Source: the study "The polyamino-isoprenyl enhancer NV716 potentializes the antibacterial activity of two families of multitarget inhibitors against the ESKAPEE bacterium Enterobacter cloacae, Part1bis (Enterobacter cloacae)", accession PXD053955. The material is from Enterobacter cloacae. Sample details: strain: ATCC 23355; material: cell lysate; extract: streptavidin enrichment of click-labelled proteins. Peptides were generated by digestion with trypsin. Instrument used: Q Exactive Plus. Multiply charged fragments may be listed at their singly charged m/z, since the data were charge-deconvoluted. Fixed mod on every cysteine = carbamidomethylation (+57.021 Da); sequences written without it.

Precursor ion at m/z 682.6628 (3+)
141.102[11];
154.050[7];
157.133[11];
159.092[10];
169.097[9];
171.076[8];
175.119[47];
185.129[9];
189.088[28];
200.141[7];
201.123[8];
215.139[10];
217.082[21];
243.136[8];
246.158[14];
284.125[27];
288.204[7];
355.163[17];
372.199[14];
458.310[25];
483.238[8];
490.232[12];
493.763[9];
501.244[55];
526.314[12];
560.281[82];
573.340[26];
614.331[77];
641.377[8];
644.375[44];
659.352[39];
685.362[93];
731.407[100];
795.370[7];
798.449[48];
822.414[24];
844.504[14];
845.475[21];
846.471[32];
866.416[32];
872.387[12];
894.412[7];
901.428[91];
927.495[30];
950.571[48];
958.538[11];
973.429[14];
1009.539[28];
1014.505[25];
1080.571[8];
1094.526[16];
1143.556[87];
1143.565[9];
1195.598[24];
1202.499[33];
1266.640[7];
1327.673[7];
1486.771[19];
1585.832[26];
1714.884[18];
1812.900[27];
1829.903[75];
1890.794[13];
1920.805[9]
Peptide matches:
- SEDEVRQEN(+0.98)NLSADVALR 0.85
- SEDEVRQENN(+0.98)LSADVALR 0.10
Localization is not certain.
Mods: deamidation on N9
Elemental formula: C82H136N26O35
Monoisotopic mass: 2044.9661 Da
Cleavages seen: 13 of 17
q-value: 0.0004
Precursor neutral mass: 2044.967 Da
Stretches of unproven order: S1-E2, R6-E8, V15-A16
Interpreted peaks, assuming the first: 175.12 = y1; 189.09 = a2; 217.08 = b2; 288.20 = y2; 458.31 = y4; 573.34 = y5; 644.38 = y6; 731.41 = y7; 844.50 = y8; 958.54 = y9; 973.43 = b8; 1202.50 = b10; 1486.77 = y13; 1585.83 = y14; 1714.88 = y15; 1812.90 = y16-NH3; 1829.90 = y16